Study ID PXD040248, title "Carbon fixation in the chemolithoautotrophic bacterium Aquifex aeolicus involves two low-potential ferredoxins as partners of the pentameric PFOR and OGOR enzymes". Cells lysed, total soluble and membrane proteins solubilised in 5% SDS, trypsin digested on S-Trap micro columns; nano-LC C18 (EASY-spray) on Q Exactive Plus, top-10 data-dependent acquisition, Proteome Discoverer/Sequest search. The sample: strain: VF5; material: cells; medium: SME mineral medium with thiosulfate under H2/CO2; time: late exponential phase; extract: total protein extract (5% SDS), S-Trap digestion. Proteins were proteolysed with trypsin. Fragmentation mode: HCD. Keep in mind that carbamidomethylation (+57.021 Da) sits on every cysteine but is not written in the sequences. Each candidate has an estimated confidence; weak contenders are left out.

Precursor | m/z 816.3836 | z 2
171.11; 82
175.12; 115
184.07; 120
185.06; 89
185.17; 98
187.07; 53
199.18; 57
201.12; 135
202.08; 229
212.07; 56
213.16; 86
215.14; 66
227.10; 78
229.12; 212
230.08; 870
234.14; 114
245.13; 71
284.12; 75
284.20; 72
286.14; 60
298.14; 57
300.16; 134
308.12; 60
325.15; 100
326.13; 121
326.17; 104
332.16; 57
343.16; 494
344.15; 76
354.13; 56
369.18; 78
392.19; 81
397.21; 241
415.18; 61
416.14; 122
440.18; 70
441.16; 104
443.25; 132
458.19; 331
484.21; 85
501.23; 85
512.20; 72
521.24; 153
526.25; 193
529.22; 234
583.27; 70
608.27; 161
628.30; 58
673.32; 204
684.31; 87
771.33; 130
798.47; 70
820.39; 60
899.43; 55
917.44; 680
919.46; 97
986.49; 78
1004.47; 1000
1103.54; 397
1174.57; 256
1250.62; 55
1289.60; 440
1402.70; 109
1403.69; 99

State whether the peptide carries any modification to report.
Nope.

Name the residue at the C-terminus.
The residue is lysine (K).

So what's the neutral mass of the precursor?
1630.753 Da, from (m/z − 1.00728) × 2.

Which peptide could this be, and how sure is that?
NDLDAVSPFFEYSK, very high

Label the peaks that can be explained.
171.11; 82 [AV internal]
175.12; 115 [none]
184.07; 120 [none]
185.06; 89 [none]
185.17; 98 [none]
187.07; 53 [DA internal]
199.18; 57 [none]
201.12; 135 [DL-28 internal]
202.08; 229 [a2]
212.07; 56 [b2-18]
213.16; 86 [none]
215.14; 66 [none]
227.10; 78 [none]
229.12; 212 [DL internal]
230.08; 870 [b2]
234.14; 114 [y2]
245.13; 71 [PF internal]
284.12; 75 [none]
284.20; 72 [none]
286.14; 60 [DAV internal]
298.14; 57 [none]
300.16; 134 [LDA internal]
308.12; 60 [none]
325.15; 100 [b3-18]
326.13; 121 [b3-17]
326.17; 104 [none]
332.16; 57 [SPF internal]
343.16; 494 [b3]
344.15; 76 [DLD internal]
354.13; 56 [none]
369.18; 78 [none]
392.19; 81 [PFF internal]
397.21; 241 [y3]
415.18; 61 [DLDA internal]
416.14; 122 [none]
440.18; 70 [b4-18]
441.16; 104 [b4-17]
443.25; 132 [none]
458.19; 331 [b4]
484.21; 85 [none]
501.23; 85 [a5]
512.20; 72 [none]
521.24; 153 [PFFE internal]
526.25; 193 [y4]
529.22; 234 [b5]
583.27; 70 [none]
608.27; 161 [none]
628.30; 58 [b6]
673.32; 204 [y5]
684.31; 87 [PFFEY internal]
771.33; 130 [PFFEYS internal]
798.47; 70 [none]
820.39; 60 [y6]
899.43; 55 [y7-18]
917.44; 680 [y7]
919.46; 97 [none]
986.49; 78 [none]
1004.47; 1000 [y8]
1103.54; 397 [y9]
1174.57; 256 [y10]
1250.62; 55 [none]
1289.60; 440 [y11]
1402.70; 109 [none]
1403.69; 99 [none]

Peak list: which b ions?
b2, b3, b4, b5 and b6.

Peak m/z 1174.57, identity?
What appears at m/z 1174.57 is y10, namely the last 10 residues (AVSPFFEYSK), charge 1+.

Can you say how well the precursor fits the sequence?
Computed m/z 816.3830, giving +0.7 ppm error.

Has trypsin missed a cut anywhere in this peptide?
No site was missed.